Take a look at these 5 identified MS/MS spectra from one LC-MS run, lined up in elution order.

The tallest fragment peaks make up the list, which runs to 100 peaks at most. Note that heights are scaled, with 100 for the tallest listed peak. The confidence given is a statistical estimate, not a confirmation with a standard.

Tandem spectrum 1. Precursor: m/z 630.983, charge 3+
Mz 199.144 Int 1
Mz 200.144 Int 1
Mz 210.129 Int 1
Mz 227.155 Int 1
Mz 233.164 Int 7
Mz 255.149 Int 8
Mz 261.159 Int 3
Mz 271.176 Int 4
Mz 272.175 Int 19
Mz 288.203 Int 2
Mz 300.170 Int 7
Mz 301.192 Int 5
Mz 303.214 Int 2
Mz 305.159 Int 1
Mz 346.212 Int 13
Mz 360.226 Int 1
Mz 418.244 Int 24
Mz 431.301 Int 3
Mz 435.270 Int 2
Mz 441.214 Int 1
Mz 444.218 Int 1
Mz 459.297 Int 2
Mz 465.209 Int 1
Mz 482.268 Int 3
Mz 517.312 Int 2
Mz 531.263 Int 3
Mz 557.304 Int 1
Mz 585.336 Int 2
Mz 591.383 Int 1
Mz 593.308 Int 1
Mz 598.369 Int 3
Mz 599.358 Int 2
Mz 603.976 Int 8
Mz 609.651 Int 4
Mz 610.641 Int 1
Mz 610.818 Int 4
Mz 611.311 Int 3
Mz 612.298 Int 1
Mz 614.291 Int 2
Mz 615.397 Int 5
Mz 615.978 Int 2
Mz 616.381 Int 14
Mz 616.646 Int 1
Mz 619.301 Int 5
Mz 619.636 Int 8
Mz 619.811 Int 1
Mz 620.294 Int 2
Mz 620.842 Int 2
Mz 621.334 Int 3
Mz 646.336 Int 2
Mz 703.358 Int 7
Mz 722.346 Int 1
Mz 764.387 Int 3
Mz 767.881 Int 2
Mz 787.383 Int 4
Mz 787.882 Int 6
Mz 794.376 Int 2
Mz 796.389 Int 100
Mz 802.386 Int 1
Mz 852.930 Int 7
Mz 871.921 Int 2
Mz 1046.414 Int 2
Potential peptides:
* WIGENAAADKIEKGM[Oxidation]NK [high]
Fragment annotation: y2 = 261.159, a2 = 272.175, b2 = 300.170, y4 = 465.209, y8(2+) = 482.268, y9-NH3(2+) = 531.263, y5 = 593.308, parent-CH4SO(3+) = 609.651, y11(2+) = 610.818, y12(2+) = 646.336, y13(2+) = 703.358, y6 = 722.346, y15-CH4SO(2+) = 764.387, y14(2+) = 767.881, y15-H2O(2+) = 787.383, y15-NH3(2+) = 787.882, y15(2+) = 796.389, y16(2+) = 852.930

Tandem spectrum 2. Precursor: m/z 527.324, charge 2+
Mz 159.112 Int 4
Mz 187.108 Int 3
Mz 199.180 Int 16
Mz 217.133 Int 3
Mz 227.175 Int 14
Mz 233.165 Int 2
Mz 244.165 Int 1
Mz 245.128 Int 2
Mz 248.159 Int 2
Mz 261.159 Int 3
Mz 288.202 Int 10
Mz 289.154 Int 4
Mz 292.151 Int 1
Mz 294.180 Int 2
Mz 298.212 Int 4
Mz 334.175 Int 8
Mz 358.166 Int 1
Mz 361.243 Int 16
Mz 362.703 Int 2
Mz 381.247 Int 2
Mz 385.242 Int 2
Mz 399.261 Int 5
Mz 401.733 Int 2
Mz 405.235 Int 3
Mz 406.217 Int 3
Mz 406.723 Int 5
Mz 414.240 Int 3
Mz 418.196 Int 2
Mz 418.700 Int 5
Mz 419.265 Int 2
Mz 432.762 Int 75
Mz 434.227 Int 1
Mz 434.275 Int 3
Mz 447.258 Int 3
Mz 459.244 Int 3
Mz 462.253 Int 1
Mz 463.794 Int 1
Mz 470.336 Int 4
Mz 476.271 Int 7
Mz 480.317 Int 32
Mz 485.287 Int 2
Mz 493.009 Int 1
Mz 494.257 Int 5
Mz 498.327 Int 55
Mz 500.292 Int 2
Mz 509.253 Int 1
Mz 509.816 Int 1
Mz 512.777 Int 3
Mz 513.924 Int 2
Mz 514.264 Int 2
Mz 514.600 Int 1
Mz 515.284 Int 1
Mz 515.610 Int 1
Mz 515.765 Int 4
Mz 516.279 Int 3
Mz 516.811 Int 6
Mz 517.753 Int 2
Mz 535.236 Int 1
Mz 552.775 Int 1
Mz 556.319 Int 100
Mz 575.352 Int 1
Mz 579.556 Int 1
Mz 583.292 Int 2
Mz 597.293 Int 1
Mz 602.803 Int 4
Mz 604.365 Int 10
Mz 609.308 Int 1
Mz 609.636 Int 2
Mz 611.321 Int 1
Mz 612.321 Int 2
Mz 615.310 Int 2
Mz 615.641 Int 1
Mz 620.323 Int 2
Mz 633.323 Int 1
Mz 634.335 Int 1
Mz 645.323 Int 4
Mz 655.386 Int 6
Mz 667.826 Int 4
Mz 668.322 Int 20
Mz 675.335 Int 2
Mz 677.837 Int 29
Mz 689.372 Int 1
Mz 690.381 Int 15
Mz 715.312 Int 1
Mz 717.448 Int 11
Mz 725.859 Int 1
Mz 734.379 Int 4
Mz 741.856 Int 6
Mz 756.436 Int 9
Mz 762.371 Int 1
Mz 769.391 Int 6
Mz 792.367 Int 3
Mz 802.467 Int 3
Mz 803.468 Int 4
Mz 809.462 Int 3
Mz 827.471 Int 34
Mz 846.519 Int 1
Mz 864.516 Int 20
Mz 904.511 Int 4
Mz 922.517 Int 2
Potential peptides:
* IIATVPGINR [fairly high]
Fragment annotation: a2 = 199.180, b2 = 227.175, b3 = 298.212, b4-H2O = 381.247, internal-IATV = 385.242, b4 = 399.261, y8-H2O(2+) = 405.235, y8(2+) = 414.240, a5 = 470.336, b5-H2O = 480.317, b5 = 498.327, y5 = 556.319, y6 = 655.386, y7 = 756.436, y8-H2O = 809.462, y8 = 827.471

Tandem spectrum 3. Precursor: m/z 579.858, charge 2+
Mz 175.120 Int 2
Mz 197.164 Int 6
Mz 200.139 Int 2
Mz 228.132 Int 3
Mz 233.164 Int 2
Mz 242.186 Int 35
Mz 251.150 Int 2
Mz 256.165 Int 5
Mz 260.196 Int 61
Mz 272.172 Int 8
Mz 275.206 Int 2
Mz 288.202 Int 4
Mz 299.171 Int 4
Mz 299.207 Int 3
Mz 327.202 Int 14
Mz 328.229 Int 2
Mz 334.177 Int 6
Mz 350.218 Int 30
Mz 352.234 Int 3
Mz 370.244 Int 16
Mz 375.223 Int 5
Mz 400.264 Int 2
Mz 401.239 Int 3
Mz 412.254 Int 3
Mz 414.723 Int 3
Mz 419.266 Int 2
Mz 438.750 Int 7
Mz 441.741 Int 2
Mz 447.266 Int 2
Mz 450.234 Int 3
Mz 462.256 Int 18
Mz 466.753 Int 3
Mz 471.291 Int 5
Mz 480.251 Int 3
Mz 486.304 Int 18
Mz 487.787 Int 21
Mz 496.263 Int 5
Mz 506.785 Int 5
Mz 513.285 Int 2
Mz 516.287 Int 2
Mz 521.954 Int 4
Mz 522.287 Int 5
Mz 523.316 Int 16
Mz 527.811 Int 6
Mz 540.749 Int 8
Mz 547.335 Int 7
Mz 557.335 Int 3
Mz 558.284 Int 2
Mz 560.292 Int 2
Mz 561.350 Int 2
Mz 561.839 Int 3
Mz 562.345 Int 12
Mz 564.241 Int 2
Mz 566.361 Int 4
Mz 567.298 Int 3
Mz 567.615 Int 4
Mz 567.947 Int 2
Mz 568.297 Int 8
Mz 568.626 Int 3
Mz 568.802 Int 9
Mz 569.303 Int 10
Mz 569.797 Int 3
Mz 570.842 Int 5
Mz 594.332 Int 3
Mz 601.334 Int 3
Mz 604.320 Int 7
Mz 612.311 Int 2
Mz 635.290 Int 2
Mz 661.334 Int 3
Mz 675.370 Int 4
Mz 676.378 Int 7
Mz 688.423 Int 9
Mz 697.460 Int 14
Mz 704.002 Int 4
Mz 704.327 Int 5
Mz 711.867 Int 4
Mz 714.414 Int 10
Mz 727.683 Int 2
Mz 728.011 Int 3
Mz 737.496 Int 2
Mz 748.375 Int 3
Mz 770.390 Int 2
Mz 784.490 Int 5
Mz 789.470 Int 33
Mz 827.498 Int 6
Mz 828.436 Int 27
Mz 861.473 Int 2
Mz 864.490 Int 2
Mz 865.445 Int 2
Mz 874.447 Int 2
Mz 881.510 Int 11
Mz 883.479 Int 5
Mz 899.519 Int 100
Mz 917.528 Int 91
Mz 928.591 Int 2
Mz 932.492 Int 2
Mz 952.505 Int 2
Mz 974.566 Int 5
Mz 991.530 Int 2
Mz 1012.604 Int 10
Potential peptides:
* LKQTLLSDIK [high]
Fragment annotation: b2 = 242.186, y2 = 260.196, b3-H2O = 352.234, b3 = 370.244, y3 = 375.223, y4 = 462.256, b4 = 471.291, y9(2+) = 523.316, b5-H2O = 566.361, y6 = 688.423, b6 = 697.460, b7 = 784.490, y7 = 789.470, b8-H2O = 881.510, b8 = 899.519, y8 = 917.528, b9 = 1012.604

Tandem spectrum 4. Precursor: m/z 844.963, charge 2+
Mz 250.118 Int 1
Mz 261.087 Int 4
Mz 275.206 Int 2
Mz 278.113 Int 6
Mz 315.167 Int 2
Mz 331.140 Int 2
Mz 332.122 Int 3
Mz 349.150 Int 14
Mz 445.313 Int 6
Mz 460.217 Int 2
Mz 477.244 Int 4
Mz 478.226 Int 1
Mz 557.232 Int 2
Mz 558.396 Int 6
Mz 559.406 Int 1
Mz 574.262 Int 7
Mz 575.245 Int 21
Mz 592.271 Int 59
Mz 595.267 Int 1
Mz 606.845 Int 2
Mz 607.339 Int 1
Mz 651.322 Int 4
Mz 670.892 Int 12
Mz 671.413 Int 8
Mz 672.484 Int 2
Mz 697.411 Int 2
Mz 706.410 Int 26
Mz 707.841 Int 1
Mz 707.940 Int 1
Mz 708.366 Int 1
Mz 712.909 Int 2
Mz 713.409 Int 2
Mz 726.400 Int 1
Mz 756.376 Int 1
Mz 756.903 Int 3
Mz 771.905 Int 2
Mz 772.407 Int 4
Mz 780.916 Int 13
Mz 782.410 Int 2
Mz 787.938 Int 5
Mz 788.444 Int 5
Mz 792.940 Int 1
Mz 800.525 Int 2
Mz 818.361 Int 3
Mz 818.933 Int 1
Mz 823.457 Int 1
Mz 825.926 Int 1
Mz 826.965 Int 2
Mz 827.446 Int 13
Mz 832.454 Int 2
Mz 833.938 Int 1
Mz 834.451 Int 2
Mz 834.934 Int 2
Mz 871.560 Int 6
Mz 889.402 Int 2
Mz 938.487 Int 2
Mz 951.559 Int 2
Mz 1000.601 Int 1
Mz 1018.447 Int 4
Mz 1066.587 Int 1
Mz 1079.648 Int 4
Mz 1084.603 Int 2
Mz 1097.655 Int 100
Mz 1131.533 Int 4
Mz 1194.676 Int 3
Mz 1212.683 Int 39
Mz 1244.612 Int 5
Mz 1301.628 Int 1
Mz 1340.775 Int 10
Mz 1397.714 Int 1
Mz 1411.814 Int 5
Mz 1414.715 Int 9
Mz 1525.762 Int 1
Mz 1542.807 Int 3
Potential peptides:
* NYAKDPEAEILGLKK [high]
Fragment annotation: a2 = 250.118, b2-NH3 = 261.087, y2 = 275.206, b2 = 278.113, internal-AKD = 315.167, b3-H2O = 331.140, b3-NH3 = 332.122, b3 = 349.150, y4 = 445.313, b4-NH3 = 460.217, b4 = 477.244, internal-YAKD = 478.226, y5 = 558.396, b5-H2O = 574.262, b5-NH3 = 575.245, b5 = 592.271, y11(2+) = 606.845, b12(2+) = 651.322, y12(2+) = 670.892, y13-H2O(2+) = 697.411, y13(2+) = 706.410, b14(2+) = 771.905, y14(2+) = 787.938, y14(2+) 13C = 788.444, y7 = 800.525, b7 = 818.361, y8 = 871.560, b8 = 889.402, y9 = 1000.601, b9 = 1018.447, y10-H2O = 1079.648, y10 = 1097.655, b10 = 1131.533, y11-H2O = 1194.676, y11 = 1212.683, b11 = 1244.612, b12 = 1301.628, y12 = 1340.775, y13 = 1411.814, b13 = 1414.715, b14 = 1542.807

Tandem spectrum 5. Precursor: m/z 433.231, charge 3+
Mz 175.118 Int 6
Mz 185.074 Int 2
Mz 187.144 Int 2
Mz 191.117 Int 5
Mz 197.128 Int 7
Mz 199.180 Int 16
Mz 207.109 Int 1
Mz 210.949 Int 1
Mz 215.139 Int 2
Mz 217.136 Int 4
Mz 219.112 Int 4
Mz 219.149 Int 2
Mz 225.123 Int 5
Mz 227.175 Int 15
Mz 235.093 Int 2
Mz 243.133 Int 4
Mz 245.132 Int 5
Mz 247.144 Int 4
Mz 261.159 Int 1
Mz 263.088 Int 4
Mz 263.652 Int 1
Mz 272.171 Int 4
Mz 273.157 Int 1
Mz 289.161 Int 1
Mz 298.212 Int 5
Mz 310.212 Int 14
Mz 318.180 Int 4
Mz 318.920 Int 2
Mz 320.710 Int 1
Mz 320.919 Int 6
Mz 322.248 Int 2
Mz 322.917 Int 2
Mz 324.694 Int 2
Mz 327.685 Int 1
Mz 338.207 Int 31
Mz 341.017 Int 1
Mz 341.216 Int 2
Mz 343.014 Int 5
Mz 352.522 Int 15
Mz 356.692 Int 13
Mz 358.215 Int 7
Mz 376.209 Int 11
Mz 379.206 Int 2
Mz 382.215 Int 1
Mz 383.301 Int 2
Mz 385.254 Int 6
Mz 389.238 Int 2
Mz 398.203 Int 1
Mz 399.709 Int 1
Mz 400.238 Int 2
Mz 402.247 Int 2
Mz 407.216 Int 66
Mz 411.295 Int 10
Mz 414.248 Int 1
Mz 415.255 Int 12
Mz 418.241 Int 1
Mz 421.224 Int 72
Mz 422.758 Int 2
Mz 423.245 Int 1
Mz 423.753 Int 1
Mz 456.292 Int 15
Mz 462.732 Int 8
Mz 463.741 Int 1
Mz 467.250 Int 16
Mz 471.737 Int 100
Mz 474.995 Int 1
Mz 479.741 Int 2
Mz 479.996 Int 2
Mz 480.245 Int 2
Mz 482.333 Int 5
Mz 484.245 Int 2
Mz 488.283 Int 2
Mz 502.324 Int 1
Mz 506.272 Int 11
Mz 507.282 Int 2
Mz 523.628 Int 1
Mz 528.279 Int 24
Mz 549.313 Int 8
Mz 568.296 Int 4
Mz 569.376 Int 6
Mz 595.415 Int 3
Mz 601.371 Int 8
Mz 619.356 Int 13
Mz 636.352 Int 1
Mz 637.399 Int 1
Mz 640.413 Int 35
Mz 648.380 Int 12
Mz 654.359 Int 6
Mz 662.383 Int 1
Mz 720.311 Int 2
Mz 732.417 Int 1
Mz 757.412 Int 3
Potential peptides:
* ELIETWIHEK [high]
Fragment annotation: y3(2+) = 207.109, a2 = 215.139, b2-H2O = 225.123, b2 = 243.133, y4(2+) = 263.652, b3-H2O = 338.207, y8(3+) = 352.522, y5(2+) = 356.692, y6(2+) = 407.216, y7-H2O(2+) = 462.732, b4-H2O = 467.250, y7(2+) = 471.737, y8(2+) = 528.279, b5-H2O = 568.296

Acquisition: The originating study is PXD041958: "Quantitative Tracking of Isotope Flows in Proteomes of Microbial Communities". Sample conditions: organism: acid mine drainage microbial community; material: biofilm; time: time point 0; setting: laboratory bioreactor, 40 °C, aerobic. Proteins were proteolysed with trypsin. Precursors were fragmented using CID; instrument: LTQ Orbitrap Velos.